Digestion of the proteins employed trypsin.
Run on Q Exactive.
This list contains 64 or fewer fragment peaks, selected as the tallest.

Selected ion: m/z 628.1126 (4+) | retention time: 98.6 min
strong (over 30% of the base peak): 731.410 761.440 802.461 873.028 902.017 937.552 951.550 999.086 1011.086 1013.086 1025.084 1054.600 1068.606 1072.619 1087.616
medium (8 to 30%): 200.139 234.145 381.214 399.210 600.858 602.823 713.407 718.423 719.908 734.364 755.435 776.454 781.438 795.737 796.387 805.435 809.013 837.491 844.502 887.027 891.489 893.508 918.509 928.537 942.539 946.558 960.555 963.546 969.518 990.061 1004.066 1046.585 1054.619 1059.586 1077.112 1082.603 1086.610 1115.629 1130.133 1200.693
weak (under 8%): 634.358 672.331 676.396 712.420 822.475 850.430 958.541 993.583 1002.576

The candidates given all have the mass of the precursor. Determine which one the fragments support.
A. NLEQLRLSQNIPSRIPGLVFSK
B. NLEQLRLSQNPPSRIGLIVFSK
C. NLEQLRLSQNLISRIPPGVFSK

Option C, NLEQLRLSQNLISRIPPGVFSK. Tally of matched b and y ions: 9 for A, 7 for B and 14 for C.

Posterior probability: 0.99
Peak identities: 200.139 = a2, 234.145 = y2, 381.214 = y3, 600.858 = y11++, 634.358 = y6, 713.407 = y7-H2O, 718.423 = y19+++, 731.410 = y7, 755.435 = b13++, 761.440 = y20+++, 844.502 = y8, 1013.086 = y18++, 1054.600 = a9, 1068.606 = y19-NH3++, 1077.112 = y19++, 1082.603 = b9, 1087.616 = y10, 1130.133 = b20-NH3++, 1200.693 = y11